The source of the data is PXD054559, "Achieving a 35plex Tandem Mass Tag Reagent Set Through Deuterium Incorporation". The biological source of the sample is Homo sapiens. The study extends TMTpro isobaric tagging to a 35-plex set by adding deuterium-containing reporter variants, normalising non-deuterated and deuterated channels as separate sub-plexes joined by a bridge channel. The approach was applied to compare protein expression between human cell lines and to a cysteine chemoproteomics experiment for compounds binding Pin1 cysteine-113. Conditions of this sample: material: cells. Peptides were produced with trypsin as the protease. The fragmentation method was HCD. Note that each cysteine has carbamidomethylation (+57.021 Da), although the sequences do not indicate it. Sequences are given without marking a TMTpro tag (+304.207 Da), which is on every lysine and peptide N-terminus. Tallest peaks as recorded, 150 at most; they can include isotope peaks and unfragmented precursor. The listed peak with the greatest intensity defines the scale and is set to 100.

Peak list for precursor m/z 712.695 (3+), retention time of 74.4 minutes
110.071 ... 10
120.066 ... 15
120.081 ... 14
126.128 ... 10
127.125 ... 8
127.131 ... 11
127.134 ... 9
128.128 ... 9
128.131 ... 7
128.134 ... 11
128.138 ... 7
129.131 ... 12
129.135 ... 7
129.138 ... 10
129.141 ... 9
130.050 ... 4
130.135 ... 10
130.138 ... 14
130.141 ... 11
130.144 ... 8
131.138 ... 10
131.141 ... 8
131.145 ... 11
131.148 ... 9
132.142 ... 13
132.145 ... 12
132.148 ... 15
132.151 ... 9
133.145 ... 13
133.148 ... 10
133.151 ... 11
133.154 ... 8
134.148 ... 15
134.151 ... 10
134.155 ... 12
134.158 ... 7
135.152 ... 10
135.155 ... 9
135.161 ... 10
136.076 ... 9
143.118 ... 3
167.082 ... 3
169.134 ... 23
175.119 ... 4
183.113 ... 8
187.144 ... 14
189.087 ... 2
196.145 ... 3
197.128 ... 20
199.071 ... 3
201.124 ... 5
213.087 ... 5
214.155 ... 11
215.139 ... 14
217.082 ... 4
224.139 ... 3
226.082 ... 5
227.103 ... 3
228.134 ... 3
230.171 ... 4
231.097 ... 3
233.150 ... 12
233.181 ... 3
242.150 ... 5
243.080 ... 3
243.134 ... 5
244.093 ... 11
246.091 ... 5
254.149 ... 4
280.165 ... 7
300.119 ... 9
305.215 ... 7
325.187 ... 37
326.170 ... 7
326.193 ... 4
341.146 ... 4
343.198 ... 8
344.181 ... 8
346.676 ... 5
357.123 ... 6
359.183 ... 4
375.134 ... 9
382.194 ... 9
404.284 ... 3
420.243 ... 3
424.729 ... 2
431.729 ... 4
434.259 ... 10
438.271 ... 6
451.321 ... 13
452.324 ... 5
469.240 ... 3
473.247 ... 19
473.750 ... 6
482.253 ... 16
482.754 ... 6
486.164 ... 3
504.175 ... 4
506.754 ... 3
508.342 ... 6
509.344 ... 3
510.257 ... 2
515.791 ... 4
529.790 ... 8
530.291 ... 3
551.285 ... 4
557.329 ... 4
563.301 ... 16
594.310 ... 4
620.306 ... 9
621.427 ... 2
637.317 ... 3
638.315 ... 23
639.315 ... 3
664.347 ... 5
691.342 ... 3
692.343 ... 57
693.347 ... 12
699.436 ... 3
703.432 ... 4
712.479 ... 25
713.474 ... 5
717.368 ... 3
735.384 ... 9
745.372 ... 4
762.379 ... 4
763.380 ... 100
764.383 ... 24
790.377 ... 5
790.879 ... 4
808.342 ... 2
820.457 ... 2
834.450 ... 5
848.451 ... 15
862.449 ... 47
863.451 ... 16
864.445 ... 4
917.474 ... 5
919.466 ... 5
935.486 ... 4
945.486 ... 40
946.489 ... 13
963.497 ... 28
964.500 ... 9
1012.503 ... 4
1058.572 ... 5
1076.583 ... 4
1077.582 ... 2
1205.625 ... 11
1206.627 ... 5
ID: EEEAVTIEMNEPVQLT
Confidence: 99%
Modified residues: only the fixed ones; Explained intensity: 74%; Bond coverage: 11 of 15; Measured neutral mass: 2135.063 Da; Cleavage: one end was not made by the enzyme; Order taken from the database: M9-E11, P12-Q14
Ions assigned: 120.066 y(1) | 233.150 y(2) | 557.329 y(5) | 482.253 y(13)^3 | 434.259 b(1) | 563.301 b(2) | 692.343 b(3) | 763.380 b(4) | 862.449 b(5) | 963.497 b(6) | 1076.583 b(7) | 1205.625 b(8) | 215.139 y(2)-H2O | 343.198 y(3)-H2O | 344.181 y(3)-NH3 | 745.372 b(4)-H2O | 945.486 b(6)-H2O | 1058.572 b(7)-H2O | 664.347 a(3) | 735.384 a(4) | 834.450 a(5) | 169.134 int. PV-CO | 183.113 int. VT-H2O | 197.128 int. PV | 201.124 int. VT | 214.155 int. QL-CO | 226.082 int. NE-H2O | 227.103 int. EP | 228.134 int. VQ | 242.150 int. QL | 243.134 int. IE | 244.093 int. NE | 246.091 int. MN | 325.187 int. PVQ | 326.170 int. EPV | 341.146 int. NEP | 357.123 int. EMN-H2O | 375.134 int. EMN | 438.271 int. PVQL | 504.175 int. EMNE | 305.215 intact tag | 126.128 reporter ion | 127.125 reporter ion | 127.131 reporter ion | 127.134 reporter ion | 128.128 reporter ion | 128.131 reporter ion | 128.134 reporter ion | 128.138 reporter ion | 129.131 reporter ion | 129.135 reporter ion | 129.138 reporter ion | 129.141 reporter ion | 130.135 reporter ion | 130.138 reporter ion | 130.141 reporter ion | 130.144 reporter ion | 131.138 reporter ion | 131.141 reporter ion | 131.145 reporter ion | 131.148 reporter ion | 132.142 reporter ion | 132.145 reporter ion | 132.148 reporter ion | 132.151 reporter ion | 133.145 reporter ion | 133.148 reporter ion | 133.151 reporter ion | 133.154 reporter ion | 134.148 reporter ion | 134.151 reporter ion | 134.155 reporter ion | 134.158 reporter ion | 135.152 reporter ion | 135.155 reporter ion | 135.161 reporter ion | 326.193 int. PVQ iso1 | 693.347 b(3) iso1 | 764.383 b(4) iso1 | 863.451 b(5) iso1 | 946.489 b(6)-H2O iso1 | 964.500 b(6) iso1 | 1077.582 b(7) iso1 | 1206.627 b(8) iso1